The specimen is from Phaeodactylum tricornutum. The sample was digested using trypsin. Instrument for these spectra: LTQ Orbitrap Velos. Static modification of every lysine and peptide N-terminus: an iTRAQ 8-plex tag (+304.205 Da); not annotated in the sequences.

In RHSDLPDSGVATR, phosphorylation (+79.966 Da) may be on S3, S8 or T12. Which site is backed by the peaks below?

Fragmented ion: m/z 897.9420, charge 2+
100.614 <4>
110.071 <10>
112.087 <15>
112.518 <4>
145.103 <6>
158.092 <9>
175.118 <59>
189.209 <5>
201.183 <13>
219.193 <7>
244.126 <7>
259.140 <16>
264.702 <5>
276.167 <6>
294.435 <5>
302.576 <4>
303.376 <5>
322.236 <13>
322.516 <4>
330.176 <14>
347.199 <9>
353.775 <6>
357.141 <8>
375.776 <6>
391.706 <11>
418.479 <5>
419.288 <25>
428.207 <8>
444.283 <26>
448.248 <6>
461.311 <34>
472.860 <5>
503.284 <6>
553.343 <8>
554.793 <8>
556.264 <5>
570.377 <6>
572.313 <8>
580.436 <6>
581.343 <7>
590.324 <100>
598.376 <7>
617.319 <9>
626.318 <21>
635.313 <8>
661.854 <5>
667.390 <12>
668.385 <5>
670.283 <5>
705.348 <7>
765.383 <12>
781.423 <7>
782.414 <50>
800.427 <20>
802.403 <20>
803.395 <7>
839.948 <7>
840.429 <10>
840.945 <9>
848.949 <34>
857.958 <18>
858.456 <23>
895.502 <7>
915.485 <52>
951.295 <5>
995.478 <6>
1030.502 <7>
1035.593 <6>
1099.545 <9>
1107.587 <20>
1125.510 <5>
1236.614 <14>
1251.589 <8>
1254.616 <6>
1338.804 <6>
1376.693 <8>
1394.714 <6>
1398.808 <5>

The assignment to S3 agrees with y6 at 590.324, y8 at 802.403 and y9 at 915.485, while the assignment to S8 does not. S3 accounts for y6 at 590.324, y8 at 802.403 and y9 at 915.485, which T12 cannot do. The modification is placed on S3, which gives RHS[Phospho]DLPDSGVATR.

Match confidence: 99%
Ion assignments: {"y1": 175.12, "y2": 276.17, "y3": 347.20, "y5": 503.28, "y6": 590.32, "y7": 705.35, "y8": 802.40, "y9": 915.49, "y10": 1030.50, "b1": 461.31, "b2": 598.38, "b3": 765.38, "y1-17": 158.09, "y2-17": 259.14, "y3-17": 330.18, "y6-18": 572.31, "y11-98": 1099.55, "y12-98": 1236.61, "b2-17": 581.34, "b3-98": 667.39, "b4-98": 782.41, "b5-98": 895.50, "b7-98": 1107.59, "b9-98^2+": 626.32, "a2": 570.38, "parent-98^2+": 848.95, "internal SGV": 244.13, "internal PDSG": 357.14, "immonium H": 110.07, "immonium R-17": 112.09}